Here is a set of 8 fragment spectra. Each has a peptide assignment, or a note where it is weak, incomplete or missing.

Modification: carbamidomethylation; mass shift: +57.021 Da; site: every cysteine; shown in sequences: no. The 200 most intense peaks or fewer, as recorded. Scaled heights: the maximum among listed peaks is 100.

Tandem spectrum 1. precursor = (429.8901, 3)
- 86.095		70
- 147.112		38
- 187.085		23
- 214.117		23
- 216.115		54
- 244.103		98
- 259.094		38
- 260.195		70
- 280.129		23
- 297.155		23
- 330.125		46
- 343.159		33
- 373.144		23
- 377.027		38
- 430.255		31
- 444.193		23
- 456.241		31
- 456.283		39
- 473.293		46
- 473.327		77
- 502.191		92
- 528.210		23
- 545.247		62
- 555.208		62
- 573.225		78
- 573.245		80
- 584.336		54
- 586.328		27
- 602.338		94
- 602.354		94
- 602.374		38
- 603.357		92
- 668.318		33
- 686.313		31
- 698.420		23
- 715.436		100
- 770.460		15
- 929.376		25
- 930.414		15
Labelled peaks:
147.112 y1
260.195 y2
602.354 y5
715.436 y6
244.103 b2
373.144 b3
502.191 b4
573.225 b5
686.313 b6
456.283 y4-NH3
584.336 y5-H2O
698.420 y6-NH3
555.208 b5-H2O
216.115 a2
214.117 NV internal
259.094 EE internal
330.125 EEA internal
343.159 ENV internal
456.241 LENV internal
86.095 Imm-L/I
Match: GWEEALENVIK 99%

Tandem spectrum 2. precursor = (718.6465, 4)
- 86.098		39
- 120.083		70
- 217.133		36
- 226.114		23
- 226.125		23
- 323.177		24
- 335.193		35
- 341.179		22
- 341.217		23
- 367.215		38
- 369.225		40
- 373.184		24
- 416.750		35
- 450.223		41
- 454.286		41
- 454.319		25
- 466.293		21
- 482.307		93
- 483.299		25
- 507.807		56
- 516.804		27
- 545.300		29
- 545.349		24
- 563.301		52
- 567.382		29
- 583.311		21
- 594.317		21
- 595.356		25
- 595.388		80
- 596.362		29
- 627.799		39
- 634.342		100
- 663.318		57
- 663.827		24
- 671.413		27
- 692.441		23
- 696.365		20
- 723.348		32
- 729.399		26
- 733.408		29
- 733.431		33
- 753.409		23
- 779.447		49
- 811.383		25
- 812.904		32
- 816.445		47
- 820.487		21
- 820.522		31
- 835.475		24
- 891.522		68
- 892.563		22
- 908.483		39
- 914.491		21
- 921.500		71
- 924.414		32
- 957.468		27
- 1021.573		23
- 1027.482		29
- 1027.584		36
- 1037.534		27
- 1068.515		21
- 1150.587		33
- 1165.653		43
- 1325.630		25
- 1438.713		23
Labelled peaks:
335.193 y3
450.223 y4
563.301 y5
634.342 y6
733.408 y7
367.215 y7++
921.500 y9
583.311 y11++
482.307 b5
595.388 b6
692.441 b7
820.487 b8
891.522 b9
545.300 y5-H2O
816.445 y8-H2O
1027.584 b11-H2O
86.098 Imm-L/I
120.083 Imm-F
Match: LPSALLPQAPGSVLFQSPFSTVALDTSK 90%

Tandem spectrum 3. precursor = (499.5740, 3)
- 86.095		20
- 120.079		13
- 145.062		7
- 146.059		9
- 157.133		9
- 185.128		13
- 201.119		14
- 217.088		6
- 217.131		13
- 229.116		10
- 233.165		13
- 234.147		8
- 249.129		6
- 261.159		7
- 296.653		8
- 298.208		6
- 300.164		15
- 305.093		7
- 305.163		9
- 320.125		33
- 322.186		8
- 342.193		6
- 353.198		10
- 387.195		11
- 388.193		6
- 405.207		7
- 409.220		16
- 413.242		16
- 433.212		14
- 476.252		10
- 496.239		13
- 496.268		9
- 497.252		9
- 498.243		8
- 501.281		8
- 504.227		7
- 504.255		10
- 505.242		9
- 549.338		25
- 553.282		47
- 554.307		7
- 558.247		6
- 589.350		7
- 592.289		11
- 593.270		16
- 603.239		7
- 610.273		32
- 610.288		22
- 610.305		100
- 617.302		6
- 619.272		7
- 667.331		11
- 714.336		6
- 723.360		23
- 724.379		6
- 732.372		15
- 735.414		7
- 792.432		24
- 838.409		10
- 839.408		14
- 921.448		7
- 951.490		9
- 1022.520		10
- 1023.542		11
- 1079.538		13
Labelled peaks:
549.338 y5
735.414 y7
792.432 y8
1022.520 y10
1079.538 y11
305.093 b2
558.247 b5-H2O
86.095 Imm-L/I
120.079 Imm-F
Match: [+42.0106]-MMLGTEGGEGFVVK 90%

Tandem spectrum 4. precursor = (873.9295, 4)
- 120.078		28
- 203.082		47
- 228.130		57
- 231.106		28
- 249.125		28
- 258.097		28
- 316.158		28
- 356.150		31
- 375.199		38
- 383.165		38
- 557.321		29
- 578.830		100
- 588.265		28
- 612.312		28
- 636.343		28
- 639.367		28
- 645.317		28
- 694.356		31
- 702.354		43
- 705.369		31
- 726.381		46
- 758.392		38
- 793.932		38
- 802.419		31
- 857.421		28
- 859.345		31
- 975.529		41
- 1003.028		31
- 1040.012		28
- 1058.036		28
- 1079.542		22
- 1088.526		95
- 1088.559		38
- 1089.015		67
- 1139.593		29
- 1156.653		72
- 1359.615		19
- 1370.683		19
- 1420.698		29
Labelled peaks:
1156.653 y10
578.830 y10++
636.343 y11++
793.932 y14++
1040.012 y18++
1088.526 y19++
228.130 b2
375.199 b3
1079.542 y19-H2O++
120.078 Imm-F
Match: VQFVITAQEWDPSFEEALMDNPSLAFVRPR 60%

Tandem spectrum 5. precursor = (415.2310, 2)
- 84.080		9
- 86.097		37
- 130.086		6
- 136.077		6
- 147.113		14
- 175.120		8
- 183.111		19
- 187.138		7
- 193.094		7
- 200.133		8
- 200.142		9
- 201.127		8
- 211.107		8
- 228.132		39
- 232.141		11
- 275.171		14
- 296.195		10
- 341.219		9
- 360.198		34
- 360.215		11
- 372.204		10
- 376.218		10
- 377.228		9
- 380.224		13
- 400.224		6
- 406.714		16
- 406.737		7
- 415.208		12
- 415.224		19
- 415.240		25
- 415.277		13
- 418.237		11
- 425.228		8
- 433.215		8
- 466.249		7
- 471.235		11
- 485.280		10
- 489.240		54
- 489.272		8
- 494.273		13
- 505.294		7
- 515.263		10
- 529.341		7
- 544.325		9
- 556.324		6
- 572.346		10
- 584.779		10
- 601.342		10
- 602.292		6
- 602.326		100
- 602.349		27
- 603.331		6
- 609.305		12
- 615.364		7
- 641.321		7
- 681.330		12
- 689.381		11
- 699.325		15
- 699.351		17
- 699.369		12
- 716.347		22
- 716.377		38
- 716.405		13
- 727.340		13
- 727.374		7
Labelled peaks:
175.120 y1
232.141 y2
360.198 y3
489.240 y4
602.326 y5
716.377 y6
228.132 b2
341.219 b3
471.235 y4-H2O
699.351 y6-NH3
211.107 b2-NH3
200.142 a2
406.714 precursor-NH3++
86.097 Imm-L/I
603.331 y5 13C
Match: LNLEQGR 99%

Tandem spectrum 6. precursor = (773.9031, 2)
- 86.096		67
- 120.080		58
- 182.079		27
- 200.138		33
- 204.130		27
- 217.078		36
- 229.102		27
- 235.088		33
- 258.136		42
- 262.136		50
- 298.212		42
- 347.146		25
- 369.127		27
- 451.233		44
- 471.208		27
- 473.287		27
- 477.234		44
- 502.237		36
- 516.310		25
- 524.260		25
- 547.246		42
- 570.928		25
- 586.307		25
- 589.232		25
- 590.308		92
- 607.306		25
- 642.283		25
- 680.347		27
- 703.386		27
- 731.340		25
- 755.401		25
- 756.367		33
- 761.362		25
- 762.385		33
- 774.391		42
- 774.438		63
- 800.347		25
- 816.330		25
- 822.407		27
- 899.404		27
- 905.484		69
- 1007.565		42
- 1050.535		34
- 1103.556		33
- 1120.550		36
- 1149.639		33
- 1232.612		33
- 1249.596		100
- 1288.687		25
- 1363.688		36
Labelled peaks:
204.130 y2
477.234 y5
590.308 y6
703.386 y7
905.484 y9
1120.550 y11
1249.596 y12
298.212 b3
1103.556 y11-NH3
524.260 b5-NH3
756.367 b7-NH3
86.096 Imm-L/I
Match: LAIENTMALLGTDGK 90%

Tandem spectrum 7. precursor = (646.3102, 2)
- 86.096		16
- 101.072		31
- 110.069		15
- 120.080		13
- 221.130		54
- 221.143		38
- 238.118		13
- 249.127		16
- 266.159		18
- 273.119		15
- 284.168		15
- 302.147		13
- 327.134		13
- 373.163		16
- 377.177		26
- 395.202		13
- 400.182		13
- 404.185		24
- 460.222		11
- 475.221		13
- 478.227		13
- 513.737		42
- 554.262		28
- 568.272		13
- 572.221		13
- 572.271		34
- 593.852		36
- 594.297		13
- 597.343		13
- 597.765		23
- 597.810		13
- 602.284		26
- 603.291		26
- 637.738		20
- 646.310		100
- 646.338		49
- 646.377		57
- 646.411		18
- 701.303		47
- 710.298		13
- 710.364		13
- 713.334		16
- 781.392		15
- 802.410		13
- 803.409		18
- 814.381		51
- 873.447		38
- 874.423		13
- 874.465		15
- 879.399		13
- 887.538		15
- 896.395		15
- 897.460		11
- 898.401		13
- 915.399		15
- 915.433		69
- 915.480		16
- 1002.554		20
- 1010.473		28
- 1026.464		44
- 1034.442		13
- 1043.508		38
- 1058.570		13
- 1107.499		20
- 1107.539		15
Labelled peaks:
284.168 y2
572.271 y4
701.303 y5
814.381 y6
915.433 y7
1043.508 y8
249.127 b2
377.177 b3
478.227 b4
266.159 y2-H2O
395.202 y3-NH3
898.401 y7-NH3
1026.464 y8-NH3
513.737 y8-NH3++
460.222 b4-H2O
221.130 a2
646.310 precursor++
86.096 Imm-L/I
101.072 Imm-Q
110.069 Imm-H
120.080 Imm-F
Match: TFQTLECQHK 99%

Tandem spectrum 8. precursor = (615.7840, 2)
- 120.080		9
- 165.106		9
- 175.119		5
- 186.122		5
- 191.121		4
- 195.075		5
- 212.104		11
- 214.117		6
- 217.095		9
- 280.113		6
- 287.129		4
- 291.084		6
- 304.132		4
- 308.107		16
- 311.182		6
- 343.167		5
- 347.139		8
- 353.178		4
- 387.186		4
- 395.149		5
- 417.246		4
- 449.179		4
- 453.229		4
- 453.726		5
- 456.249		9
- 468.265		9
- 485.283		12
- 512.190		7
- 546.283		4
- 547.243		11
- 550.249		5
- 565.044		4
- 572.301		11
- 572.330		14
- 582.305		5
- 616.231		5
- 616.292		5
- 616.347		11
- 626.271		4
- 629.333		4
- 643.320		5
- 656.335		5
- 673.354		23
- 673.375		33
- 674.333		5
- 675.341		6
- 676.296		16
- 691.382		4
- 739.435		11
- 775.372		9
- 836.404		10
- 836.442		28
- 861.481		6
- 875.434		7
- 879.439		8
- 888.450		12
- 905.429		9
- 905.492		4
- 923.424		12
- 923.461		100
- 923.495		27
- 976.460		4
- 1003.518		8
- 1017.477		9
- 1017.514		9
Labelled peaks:
175.119 y1
485.283 y4
923.461 y8
308.107 b2
656.335 y6-NH3
453.229 y8-H2O++
453.726 y8-NH3++
280.113 a2
120.080 Imm-F
Match: FCSYTSPNVR 99%

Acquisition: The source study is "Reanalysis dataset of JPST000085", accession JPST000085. Organism(s): Homo sapiens. Protease used: trypsin. Run on TripleTOF 5600.